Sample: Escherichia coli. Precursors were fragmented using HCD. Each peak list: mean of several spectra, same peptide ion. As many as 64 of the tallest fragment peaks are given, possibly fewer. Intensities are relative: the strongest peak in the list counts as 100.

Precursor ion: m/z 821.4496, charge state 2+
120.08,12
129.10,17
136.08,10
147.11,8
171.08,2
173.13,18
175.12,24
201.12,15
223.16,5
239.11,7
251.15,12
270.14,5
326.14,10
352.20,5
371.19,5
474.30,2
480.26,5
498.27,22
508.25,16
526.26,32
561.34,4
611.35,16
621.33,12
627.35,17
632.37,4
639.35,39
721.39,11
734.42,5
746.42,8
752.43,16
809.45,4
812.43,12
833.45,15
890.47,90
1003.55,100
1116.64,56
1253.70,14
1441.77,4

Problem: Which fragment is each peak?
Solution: 1003.55 y10 | 890.47 y9 | 1116.64 y11 | 639.35 b6 | 526.26 b5 | 175.12 y1 | 498.27 a5 | 173.13 a2 | 627.35 y12++ | 752.43 b7 | 508.25 b5-H2O | 611.35 a6 | 201.12 b2 | 833.45 y8 | 1253.70 y12 | 251.15 internal HL | 621.33 b6-H2O | 721.39 y14++ | 326.14 internal STH | 746.42 y7 | 239.11 internal TH | 223.16 internal HL-CO | 371.19 b4-H2O | 352.20 internal THL | 270.14 b3-H2O | 632.37 y6 | 1441.77 y14 | 561.34 y5 | 809.45 b8 | 474.30 y4

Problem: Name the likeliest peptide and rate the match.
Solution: SISTHLLGSNASSVIR (99%)

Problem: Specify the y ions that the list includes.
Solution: y1, y4, y5, y6, y7, y8, y9, y10, y11, y12 and y14.

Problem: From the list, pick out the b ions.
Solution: b2, b5, b6, b7 and b8.